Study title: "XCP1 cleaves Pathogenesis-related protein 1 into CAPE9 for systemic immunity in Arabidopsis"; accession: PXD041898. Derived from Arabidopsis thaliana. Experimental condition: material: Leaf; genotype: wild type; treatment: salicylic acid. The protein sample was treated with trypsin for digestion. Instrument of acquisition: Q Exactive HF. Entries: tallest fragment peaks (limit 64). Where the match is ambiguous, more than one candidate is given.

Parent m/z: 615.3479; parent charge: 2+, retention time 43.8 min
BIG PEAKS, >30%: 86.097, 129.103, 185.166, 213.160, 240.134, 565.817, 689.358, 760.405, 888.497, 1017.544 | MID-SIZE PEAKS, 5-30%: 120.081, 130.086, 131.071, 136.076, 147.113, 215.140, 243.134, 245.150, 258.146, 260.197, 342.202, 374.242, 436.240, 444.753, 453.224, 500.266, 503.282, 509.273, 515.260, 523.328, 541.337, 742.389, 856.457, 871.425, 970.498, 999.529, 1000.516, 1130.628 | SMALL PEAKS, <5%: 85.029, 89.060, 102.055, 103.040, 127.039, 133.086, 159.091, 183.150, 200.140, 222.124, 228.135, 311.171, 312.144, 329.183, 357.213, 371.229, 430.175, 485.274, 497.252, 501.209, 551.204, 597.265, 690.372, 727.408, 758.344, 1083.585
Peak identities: a2 (185.166); y1-H2O (129.103); y6 (760.405); b2 (213.160); y8 (1017.544); imm L/I (86.097); y7 (888.497); internal-EK-H2O (240.134); y5 (689.358); y9^2 (565.817); y1 (147.113); y8-H2O^2 (500.266); y7^2 (444.753); y3 (374.242); y4 (503.282); y1-NH3 (130.086); y8^2 (509.273); y8-H2O (999.529); b5 (541.337); y2 (260.197); internal-EK (258.146); y9 (1130.628); internal-LE (243.134); b3 (342.202); b7 (856.457); internal-LE-CO (215.140); y8-NH3 (1000.516); b8 (970.498); y6-H2O (742.389); b5-H2O (523.328); internal-EKAW (515.260); y7-NH3^2 (436.240); internal-EKA (329.183); y3-NH3 (357.213); imm E (102.055); internal-EKA-H2O (311.171); internal-WEN (430.175); y4-H2O (485.274); internal-AWEN (501.209); internal-LEK (371.229); internal-NL (228.135); internal-KA (200.140); b9 (1083.585); b6 (727.408); imm W (159.091)
Candidates: {"VLEKAWENLK": "high"}
Molecular formula: C57H92N14O16
Mass error: -0.3 ppm
Explained intensity: 90%
Order taken from the database: none